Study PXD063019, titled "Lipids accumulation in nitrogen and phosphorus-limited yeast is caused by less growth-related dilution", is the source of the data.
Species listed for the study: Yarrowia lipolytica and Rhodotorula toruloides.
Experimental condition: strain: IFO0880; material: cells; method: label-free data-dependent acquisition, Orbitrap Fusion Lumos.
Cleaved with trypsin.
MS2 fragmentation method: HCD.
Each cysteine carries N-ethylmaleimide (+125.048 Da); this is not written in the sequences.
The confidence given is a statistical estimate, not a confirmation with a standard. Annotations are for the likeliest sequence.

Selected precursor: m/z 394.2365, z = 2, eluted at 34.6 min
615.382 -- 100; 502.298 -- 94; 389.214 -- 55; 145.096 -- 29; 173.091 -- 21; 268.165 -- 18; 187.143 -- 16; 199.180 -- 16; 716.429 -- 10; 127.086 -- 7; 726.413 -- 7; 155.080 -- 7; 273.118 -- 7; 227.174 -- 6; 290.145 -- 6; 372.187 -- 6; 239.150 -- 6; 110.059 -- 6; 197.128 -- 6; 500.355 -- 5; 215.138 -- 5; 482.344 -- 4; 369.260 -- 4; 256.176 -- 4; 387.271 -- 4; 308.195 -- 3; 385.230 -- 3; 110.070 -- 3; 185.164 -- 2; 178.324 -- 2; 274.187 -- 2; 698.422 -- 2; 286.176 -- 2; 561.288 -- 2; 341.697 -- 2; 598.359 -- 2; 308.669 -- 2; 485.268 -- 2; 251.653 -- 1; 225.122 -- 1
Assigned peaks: {"290.145": "y2", "389.214": "y3", "502.298": "y4", "251.653": "y4++", "615.382": "y5", "308.195": "y5++", "716.429": "y6", "173.091": "b2", "286.176": "b3", "273.118": "y2-NH3", "372.187": "y3-NH3", "485.268": "y4-NH3", "598.359": "y5-NH3", "698.422": "y6-H2O", "155.080": "b2-H2O", "268.165": "b3-H2O", "145.096": "a2", "385.230": "p-H2O++", "187.143": "internal TL-CO", "197.128": "internal TL-H2O", "199.180": "internal LI-CO", "215.138": "internal TL", "227.174": "internal LI", "256.176": "internal VR", "369.260": "internal IVR", "482.344": "internal LIVR"}
Proposed sequence: ATLIVRD
Certainty: 0.80
Could also be: something else, probability 0.20
Neutral mass: 786.458 Da